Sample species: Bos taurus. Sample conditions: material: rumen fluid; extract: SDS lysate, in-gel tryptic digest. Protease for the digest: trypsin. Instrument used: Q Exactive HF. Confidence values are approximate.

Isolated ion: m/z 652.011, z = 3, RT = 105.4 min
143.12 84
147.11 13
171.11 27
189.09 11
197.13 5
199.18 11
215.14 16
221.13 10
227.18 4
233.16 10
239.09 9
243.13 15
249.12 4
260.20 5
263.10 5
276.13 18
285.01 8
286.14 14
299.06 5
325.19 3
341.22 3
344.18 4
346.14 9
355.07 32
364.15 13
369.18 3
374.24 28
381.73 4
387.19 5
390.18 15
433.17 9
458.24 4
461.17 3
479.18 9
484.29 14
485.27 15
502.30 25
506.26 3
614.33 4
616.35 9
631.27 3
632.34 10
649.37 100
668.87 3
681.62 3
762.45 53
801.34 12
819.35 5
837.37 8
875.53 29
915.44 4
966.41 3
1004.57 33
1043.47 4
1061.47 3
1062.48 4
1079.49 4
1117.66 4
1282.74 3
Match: GLDTFDSTIEIIFQNLK
Posterior probability: 99%
Runners-up: none found
Elemental formula: C89H140N20O29
Share of listed intensity explained: 83%
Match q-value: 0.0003
Precursor neutral mass: 1953.011 Da
Interpreted peaks:
143.12  a2
147.11  y1
171.11  b2
189.09  int. ST
197.13  int. TI-18
199.18  int. II-28
215.14  int. TI
221.13  int. TF-28
227.18  int. II
243.13  int. IE
249.12  int. TF
260.20  y2
263.10  int. FD
276.13  int. FQ
286.14  b3
325.19  y5(2+)
344.18  int. TIE
346.14  int. DTF-18
364.15  int. DTF
369.18  b4-18
374.24  y3
381.73  y6(2+)
387.19  b4
390.18  int. FQN
479.18  int. DTFD
484.29  y4-18
485.27  y4-17
502.30  y4
631.27  b6-18
632.34  y5-17
649.37  y5
762.45  y6
819.35  b8-18
837.37  b8
875.53  y7
1004.57  y8
1061.47  b10-18
1062.48  b10-18 isotope
1079.49  b10
1117.66  y9